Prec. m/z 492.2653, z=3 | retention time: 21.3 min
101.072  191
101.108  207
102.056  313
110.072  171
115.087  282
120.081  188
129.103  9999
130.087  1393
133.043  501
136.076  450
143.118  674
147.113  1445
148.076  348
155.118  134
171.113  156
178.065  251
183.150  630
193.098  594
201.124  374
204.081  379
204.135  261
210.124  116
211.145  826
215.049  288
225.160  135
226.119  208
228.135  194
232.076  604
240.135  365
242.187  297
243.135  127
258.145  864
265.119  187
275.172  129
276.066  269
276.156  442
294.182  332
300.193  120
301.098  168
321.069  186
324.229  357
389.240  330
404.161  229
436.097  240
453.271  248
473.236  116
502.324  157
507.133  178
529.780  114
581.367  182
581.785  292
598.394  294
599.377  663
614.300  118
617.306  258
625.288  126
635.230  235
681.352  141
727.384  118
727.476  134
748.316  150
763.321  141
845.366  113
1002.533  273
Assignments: y1 (147.113); y2 (276.156); y3 (389.240); y4 (502.324); y5 (599.377); y5++ (300.193); y6 (727.476); y8 (1002.533); y9++ (581.785); y10++ (617.306); y11++ (681.352); b2 (242.187); b6 (748.316); y1-H2O (129.103); y1-NH3 (130.087); y2-H2O (258.145); b2-NH3 (225.160); internal-PLL (324.229); internal-C[+57.0215]DK (404.161); internal-C[+57.0215]C[+57.0215]D (436.097); internal-PLLQ[+0.9840] (453.271); internal-AC[+57.0215]C[+57.0215]D (507.133); K immonium (101.108); C(cam) immonium (133.043)
Best match: LKAC[+57.0215]C[+57.0215]DKPLLQ[+0.9840]K - very high
Modified residues: carbamidomethylation on C4, carbamidomethylation on C5 and deamidation on Q11; Chemical formula: C63H111N17O19S2; Measured neutral mass: 1473.774 Da; Stretches of unproven order: C5-D6

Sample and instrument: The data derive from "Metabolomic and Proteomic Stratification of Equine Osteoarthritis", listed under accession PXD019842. Organism: Equus caballus. Proteolysis: trypsin. Source instrument: Q Exactive.